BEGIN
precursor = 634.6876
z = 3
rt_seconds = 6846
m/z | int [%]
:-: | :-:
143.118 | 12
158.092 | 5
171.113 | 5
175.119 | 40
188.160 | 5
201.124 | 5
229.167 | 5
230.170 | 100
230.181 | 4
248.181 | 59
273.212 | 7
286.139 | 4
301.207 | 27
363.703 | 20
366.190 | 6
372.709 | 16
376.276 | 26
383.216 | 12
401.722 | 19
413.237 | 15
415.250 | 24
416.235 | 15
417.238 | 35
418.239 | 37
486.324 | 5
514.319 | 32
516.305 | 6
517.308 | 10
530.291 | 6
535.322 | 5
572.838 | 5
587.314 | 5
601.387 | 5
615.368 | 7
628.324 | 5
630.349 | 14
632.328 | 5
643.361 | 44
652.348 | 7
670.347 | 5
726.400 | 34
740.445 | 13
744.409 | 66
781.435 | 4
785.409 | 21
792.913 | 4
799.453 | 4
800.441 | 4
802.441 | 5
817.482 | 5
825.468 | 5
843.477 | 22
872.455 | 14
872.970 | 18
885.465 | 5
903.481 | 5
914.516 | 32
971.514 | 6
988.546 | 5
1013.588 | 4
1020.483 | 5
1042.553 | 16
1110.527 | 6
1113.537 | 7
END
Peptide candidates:
1. [+229.1629]-ANVETVAVSPTIC[+57.0215]RR	99%
Elemental formula: C77[13C]4H141N24[15N]O25S; Bonds covered: 10 of 14; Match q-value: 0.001; Protein match: NADH dehydrogenase [ubiquinone] flavoprotein 1, mitochondrial (NDUFV1, P49821); Specificity: one end was not made by the enzyme; Order not shown by the fragments: P10-R14
Peak identities: 143.118 = internal VA-CO, 158.092 = y1-NH3, 171.113 = internal VA, 175.119 = y1, 201.124 = internal TV, 230.170 = cleaved tag, 273.212 = a1, 286.139 = internal SPT, 301.207 = b1, 401.722 = y6^2, 415.250 = b2, 486.324 = a3, 514.319 = b3, 530.291 = y9^2, 587.314 = y4-NH3, 615.368 = a4, 628.324 = internal PTIC[+57.0215]R, 630.349 = y11^2, 643.361 = b4, 726.400 = b5-H2O, 744.409 = b5, 785.409 = y6-NH3, 792.913 = y14-NH3^2, 802.441 = y6, 825.468 = b6-H2O, 843.477 = b6, 914.516 = b7, 971.514 = y8-NH3, 988.546 = y8, 1013.588 = b8, 1042.553 = y9-NH3

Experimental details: Taxonomy: Homo sapiens. The sample: material: lung tissue; clinical group: never-smoker lung adenocarcinoma without EGFR or ALK alteration; extract: tryptic peptides, high-pH reversed-phase fraction, global proteome; fraction: 15. Proteolytic enzyme: trypsin. The peptide ions were fragmented by HCD; the mass spectrometer was Q Exactive.